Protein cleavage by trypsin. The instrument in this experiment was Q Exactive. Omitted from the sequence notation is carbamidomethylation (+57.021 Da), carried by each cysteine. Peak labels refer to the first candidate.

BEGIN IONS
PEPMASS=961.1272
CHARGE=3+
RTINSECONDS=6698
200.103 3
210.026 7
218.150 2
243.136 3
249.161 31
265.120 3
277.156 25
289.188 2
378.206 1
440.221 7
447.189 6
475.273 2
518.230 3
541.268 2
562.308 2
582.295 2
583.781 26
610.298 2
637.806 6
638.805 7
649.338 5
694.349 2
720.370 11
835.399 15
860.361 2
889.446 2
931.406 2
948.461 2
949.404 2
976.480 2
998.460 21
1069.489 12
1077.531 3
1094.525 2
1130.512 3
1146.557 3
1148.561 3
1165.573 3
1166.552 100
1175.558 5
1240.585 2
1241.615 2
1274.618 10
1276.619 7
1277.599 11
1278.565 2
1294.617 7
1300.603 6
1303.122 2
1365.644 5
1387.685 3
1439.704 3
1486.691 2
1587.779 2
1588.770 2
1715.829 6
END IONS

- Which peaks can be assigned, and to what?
  218.15 (y2 +AK) | 289.19 (y3 +A) | 475.27 (y4 +W) | 562.31 (y5 +S) | 649.34 (y6 +S) | 720.37 (y7 +A) | 835.40 (y8 +D) | 998.46 (y9 +Y) | 1069.49 (y10 +A) | 1166.55 (y11 +P) | 583.78 (y11 2+) | 1294.62 (y12 +Q) | 1365.64 (y13 +A) | 1303.12 (y23 2+) | 277.16 (b2 +YL) | 440.22 (b3 +Y) | 541.27 (b4 +T) | 1146.56 (b9) | 1274.62 (b10 +Q) | 637.81 (b10 2+) | 1387.69 (b11 +L) | 694.35 (b11 2+) | 1587.78 (b13 +EA) | 1715.83 (b14 +Q) | 1276.62 (y12-H2O) | 1277.60 (y12-NH3) | 638.81 (y12-H2O 2+) | 610.30 (b5-H2O) | 249.16 (a2) | 200.10 (int(AQ)) | 243.14 (int(LE)) | 265.12 (int(YT)) | 378.21 (int(LYT)) | 447.19 (int(PAYD)) | 518.23 (int(PAYDA)) | 1588.77 (b13 13C)

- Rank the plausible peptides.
  YLYTSFNKEQLEAQPAYDASSWAAK [firm, 99%]

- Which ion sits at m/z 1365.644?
  m/z 1365.644 is identified as y13, representing the last 13 residues (AQPAYDASSWAAK), charge 1+.

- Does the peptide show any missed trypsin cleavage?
  1 altogether: after K8.